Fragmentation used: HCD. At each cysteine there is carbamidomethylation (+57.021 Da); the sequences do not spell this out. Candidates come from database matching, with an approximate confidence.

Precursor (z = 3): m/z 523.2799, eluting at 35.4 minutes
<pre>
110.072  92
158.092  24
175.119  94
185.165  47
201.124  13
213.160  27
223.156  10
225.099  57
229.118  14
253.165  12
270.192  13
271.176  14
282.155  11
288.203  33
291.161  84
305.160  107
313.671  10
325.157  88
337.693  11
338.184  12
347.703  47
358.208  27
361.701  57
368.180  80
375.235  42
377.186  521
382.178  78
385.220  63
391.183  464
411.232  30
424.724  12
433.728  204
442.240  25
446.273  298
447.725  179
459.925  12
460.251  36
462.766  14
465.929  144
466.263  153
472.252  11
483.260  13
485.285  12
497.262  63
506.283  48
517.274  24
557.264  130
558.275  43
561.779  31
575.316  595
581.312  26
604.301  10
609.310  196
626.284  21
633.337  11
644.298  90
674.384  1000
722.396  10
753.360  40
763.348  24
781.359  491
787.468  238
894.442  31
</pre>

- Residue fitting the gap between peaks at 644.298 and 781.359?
  Difference 137.061, in line with histidine (H) (residue mass 137.059).

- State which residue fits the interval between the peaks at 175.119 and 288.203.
  Peak-to-peak difference 113.084; matches leucine or isoleucine (L/I), residue mass 113.084.

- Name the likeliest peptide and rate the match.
  GDLRN(deam)SHIVEASIR
Probability correct: 99%

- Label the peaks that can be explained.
  110.07	H immonium
158.09	y1-NH3
175.12	y1
185.17	internal IV-CO
201.12	internal SI
213.16	internal IV
225.10	internal SH
229.12	internal DL
270.19	y2-H2O
271.18	y2-NH3
288.20	y2
337.69	y6^2
338.18	internal SHI
358.21	y3-NH3
375.24	y3
382.18	b7-H2O^2
385.22	internal DLR
391.18	b7^2
442.24	b4
446.27	y4
447.73	b8^2
462.77	y8^2
465.93	y12^3
466.26	y12^3 13C
472.25	internal LRN(deam)S
497.26	b9^2
506.28	y9^2
517.27	p-H2O^3
557.26	b5
561.78	b10^2
575.32	y5
626.28	b6-H2O
633.34	y11-NH3^2
644.30	b6
674.38	y6
753.36	a7
763.35	b7-H2O
781.36	b7
787.47	y7
894.44	b8